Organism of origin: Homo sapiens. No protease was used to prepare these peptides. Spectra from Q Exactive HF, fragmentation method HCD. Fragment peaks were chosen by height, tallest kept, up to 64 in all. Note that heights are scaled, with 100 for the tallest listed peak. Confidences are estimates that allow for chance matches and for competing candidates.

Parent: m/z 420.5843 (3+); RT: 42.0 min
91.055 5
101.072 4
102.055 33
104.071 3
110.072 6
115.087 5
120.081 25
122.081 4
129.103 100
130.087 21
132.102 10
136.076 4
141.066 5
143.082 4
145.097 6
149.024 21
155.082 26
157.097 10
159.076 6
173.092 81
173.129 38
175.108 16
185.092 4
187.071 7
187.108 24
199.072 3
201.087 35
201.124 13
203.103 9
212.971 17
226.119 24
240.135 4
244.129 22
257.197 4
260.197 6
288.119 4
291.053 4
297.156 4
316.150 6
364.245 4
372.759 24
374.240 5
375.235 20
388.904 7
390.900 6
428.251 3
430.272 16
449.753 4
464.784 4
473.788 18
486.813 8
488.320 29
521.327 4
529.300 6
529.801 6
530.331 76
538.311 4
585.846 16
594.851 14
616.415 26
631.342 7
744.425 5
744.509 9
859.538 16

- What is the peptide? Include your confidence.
  AESIDKKISRL (0.99)

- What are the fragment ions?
  102.055 (immonium E) | 132.102 (y1) | 173.092 (a2) | 173.129 (SI-CO internal) | 201.087 (b2) | 201.124 (SI internal) | 244.129 (DK internal) | 257.197 (KK internal) | 288.119 (b3) | 316.150 (SID internal) | 364.245 (y6-NH3 2+) | 372.759 (y6 2+) | 375.235 (y3) | 430.272 (y7 2+) | 486.813 (y8 2+) | 488.320 (y4) | 521.327 (y9-H2O 2+) | 530.331 (y9 2+) | 585.846 (y10-H2O 2+) | 594.851 (y10 2+) | 616.415 (y5) | 744.509 (y6) | 859.538 (y7)

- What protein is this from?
  Charged multivesicular body protein 5 (CHMP5, Q9NZZ3), residues 28 to 38.

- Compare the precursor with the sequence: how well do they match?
  Calculated m/z: 420.5821; error: +5.2 ppm.

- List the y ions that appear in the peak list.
  y1, y3, y4, y5, y6, y7, y8, y9 and y10.